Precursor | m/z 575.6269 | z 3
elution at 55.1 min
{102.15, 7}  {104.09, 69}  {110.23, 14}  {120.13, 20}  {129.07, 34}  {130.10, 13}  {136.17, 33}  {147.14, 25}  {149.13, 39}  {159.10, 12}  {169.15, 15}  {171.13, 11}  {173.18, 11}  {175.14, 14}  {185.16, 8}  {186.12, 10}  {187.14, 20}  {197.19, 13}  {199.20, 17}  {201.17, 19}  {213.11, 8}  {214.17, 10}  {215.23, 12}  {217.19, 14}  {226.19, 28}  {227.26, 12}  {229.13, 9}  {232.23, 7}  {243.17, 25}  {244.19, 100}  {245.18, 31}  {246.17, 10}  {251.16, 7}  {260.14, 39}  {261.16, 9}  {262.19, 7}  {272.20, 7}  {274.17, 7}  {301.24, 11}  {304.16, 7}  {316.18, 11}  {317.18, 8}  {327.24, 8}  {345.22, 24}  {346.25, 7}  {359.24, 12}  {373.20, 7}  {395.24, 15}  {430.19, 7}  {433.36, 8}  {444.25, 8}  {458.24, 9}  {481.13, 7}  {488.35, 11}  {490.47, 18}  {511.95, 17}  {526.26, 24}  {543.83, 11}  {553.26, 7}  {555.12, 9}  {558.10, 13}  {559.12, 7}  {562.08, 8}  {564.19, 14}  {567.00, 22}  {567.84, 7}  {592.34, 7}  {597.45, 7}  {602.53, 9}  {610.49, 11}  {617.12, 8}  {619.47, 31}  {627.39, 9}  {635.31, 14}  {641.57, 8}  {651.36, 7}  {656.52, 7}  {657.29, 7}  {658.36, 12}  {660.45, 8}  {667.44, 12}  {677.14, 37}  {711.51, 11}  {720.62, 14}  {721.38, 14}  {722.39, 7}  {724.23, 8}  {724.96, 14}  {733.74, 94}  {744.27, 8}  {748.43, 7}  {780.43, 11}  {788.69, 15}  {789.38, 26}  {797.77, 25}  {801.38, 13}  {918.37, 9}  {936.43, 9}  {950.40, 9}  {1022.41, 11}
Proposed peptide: MQLDEELRHEVTPK (99%)
Formula: C73H121N21O25S | Monoisotopic mass: 1723.8563 Da | Mass error: +1.5 ppm | Matched intensity: 39% | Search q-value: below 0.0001 | Measured neutral mass: 1723.859 Da | Order not shown by the fragments: R8-E10
Fragment annotation: imm(M) (104.09), imm(H) (110.23), y1-H2O+ (129.07), y1+ (147.14), y2-H2O+ (226.19), a2+ (232.23), y2+ (244.19), b2+ (260.14), y3+ (345.22), b3+ (373.20), b7++ (430.19), y4+ (444.25), b4+ (488.35), y8++ (490.47), y9++ (555.12), b5+ (617.12), y10++ (619.47), b10++ (641.57), y11++ (677.14), y12++ (733.74), y13++ (797.77)

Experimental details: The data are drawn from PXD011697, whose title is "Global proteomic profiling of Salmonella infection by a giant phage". The sample is from Salmonella phage SPN3US. Conditions of this sample: material: cells; medium: M9CA medium with glucose. Protease for the digest: trypsin. Instrument of acquisition: Orbitrap Fusion Lumos. Fragment tolerance: 0.5 m/z.